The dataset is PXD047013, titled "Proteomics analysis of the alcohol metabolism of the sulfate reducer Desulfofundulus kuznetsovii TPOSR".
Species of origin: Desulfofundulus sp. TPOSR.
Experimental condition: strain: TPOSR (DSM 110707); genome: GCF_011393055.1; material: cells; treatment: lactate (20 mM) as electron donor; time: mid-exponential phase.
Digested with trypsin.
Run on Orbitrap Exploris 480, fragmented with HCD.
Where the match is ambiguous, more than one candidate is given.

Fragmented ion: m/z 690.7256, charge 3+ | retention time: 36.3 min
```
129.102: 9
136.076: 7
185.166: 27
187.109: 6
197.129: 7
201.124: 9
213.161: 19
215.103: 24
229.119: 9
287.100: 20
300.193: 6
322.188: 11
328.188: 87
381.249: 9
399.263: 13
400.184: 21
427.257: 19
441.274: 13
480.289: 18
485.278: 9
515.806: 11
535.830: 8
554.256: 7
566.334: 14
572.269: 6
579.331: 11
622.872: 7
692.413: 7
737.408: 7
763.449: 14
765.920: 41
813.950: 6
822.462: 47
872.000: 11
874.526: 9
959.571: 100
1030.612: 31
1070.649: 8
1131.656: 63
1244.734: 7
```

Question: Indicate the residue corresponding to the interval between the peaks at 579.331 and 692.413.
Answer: The residue mass of leucine or isoleucine (L/I) is 113.084, which matches the gap of 113.082.

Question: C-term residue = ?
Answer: Residue: arginine (R).

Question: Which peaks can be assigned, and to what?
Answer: 959.571 is y8, 328.188 is b3, 1131.656 is y10, 822.462 is y15^2, 765.920 is y14^2, 1030.612 is y9, 185.166 is int. LV-28, 215.103 is b2, 400.184 is int. LGND, 287.100 is int. GND, 427.257 is b4, 213.161 is int. LV, 480.289 is y8^2, 566.334 is y10^2, 763.449 is y6, 399.263 is a4, 441.274 is int. DLVL, 322.188 is y2, 515.806 is y9^2, 872.000 is y16^2, 579.331 is y4, 201.124 is int. DL-28, 229.119 is int. DL, 381.249 is int. PVAI, 1244.734 is y11, 622.872 is y11^2, 737.408 is y13^2, 197.129 is int. PV, 692.413 is y5, 187.109 is a2, 300.193 is a3, 813.950 is y15-17^2

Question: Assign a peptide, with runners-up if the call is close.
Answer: VDLVLGNDITAPVAIKEFR
Chance of being right: 0.99

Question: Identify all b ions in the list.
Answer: b2, b3 and b4.

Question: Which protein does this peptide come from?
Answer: 3-isopropylmalate dehydratase large subunit (leuC, A0A1M6E590, Desulfofundulus thermosubterraneus), residues 29 to 47.

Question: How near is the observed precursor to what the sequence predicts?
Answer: The m/z calculates to 690.7246, so the error is +1.4 ppm.